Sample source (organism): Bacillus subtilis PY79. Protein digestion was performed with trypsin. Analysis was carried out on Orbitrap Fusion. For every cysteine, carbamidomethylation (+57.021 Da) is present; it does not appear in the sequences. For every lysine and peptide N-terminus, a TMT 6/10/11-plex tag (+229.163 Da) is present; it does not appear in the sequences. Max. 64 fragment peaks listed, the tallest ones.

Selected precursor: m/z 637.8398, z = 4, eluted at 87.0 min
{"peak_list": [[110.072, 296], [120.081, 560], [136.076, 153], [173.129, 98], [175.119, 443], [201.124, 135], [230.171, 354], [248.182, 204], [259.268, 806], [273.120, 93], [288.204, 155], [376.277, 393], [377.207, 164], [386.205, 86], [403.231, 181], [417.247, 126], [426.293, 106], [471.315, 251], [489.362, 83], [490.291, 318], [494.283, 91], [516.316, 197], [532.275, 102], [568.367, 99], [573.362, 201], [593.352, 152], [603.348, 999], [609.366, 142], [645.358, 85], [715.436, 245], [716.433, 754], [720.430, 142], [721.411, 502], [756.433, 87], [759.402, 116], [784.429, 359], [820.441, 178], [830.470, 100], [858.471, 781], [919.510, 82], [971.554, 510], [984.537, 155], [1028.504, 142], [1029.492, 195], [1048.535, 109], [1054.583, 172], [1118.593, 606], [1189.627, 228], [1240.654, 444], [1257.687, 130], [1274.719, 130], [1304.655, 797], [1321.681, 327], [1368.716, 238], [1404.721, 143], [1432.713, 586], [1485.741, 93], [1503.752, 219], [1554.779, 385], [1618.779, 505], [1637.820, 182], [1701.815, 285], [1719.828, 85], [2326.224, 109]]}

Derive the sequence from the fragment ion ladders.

Precursor m/z = 637.8398, charge = 4+, neutral mass = 2547.330 Da.

The y series goes from the C-terminus, and its starting value is water plus a proton (19.018):
y1 175.119: +156.101 = R
y3 403.231: +228.112 = tentatively D + L/I, or E + V, or M + P, order unknown
y4 516.316: +113.085 = L/I
y5 603.348: +87.032 = S
y6 716.433: +113.085 = L/I
Last y ion to whole peptide (MH+): 1831.90 = a stretch that the mass alone does not identify

The b series is read from the N-terminus and starts from a proton (1.007):
b2 494.283: +493.276 = tentatively T + Y, after taking off the terminal +229.16, order unknown
b3 593.352: +99.069 = V
b4 721.411: +128.059 = Q
b5 858.471: +137.060 = H
b6 971.554: +113.083 = L/I
b7 1118.593: +147.039 = M(+15.99)
b8 1189.627: +71.034 = A
b9 1304.655: +115.028 = D
b10 1432.713: +128.058 = Q
b11 1503.752: +71.039 = A
b12 1618.779: +115.027 = D
b13 1719.828: +101.049 = T

Joining the ladders at b 1719.828 and y 716.433: 113.08 = L/I

These singly charged ions give only part of the sequence: [493.276]VQHLM(ox)ADQADTLLSL[228.112]R. L = Leu or Ile.

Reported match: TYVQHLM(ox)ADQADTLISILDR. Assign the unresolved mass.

- (tmt)-TY: calculated 493.274, observed 493.276
- LD: calculated 228.111, observed 228.112
Calculated mass 2547.321 Da; observed 2547.330 Da.

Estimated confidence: very high
Annotation: 175.12 = y1 +R | 403.23 = y3 +LD | 516.32 = y4 +I | 603.35 = y5 +S | 716.43 = y6 +I | 494.28 = b2 +TY | 593.35 = b3 +V | 721.41 = b4 +Q | 858.47 = b5 +H | 971.55 = b6 +L | 1118.59 = b7 +M(ox) | 1189.63 = b8 +A | 1304.66 = b9 +D | 1432.71 = b10 +Q | 1503.75 = b11 +A | 1618.78 = b12 +D | 1719.83 = b13 +T | 273.12 = y2-NH3 | 386.21 = y3-NH3 | 1240.65 = b9-CH4SO | 1368.72 = b10-CH4SO | 1485.74 = b11-H2O | 1554.78 = b12-CH4SO | 1701.82 = b13-H2O | 830.47 = a5 | 1404.72 = a10 | 173.13 = int. IS-CO | 201.12 = int. IS | 110.07 = imm H | 136.08 = imm Y | 230.17 = cleaved tag